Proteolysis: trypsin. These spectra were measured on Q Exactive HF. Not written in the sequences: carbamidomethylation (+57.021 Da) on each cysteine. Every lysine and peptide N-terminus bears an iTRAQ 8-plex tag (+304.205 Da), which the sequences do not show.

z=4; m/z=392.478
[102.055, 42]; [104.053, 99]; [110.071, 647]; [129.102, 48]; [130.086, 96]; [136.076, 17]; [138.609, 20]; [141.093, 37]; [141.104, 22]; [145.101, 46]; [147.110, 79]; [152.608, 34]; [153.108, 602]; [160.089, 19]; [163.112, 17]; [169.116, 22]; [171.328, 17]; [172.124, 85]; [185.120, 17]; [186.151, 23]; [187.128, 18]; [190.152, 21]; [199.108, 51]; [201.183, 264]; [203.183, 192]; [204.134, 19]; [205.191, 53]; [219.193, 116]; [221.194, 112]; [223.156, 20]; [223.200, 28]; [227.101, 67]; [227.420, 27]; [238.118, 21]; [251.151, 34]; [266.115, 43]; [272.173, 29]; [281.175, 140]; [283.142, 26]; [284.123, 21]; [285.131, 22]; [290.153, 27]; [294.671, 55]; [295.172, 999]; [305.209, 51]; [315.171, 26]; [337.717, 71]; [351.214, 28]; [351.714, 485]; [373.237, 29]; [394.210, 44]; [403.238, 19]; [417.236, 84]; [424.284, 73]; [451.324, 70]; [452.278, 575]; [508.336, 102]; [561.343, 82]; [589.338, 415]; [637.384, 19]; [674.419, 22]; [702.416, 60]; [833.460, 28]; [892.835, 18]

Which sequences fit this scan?
FHLMPEGK (secure, 99%)

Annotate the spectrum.
y2 508.34 | y3 637.38 | b1 452.28 | b2 589.34 | b2^2 295.17 | b3 702.42 | b3^2 351.71 | b4 833.46 | b4^2 417.24 | a1 424.28 | a2 561.34 | a3 674.42 | int PE-CO 199.11 | int HL-CO 223.16 | int PE 227.10 | int HL 251.15 | int PEG-H2O 266.12 | int PEG 284.12 | imm. E 102.06 | imm. M 104.05 | imm. H 110.07 | intact tag 305.21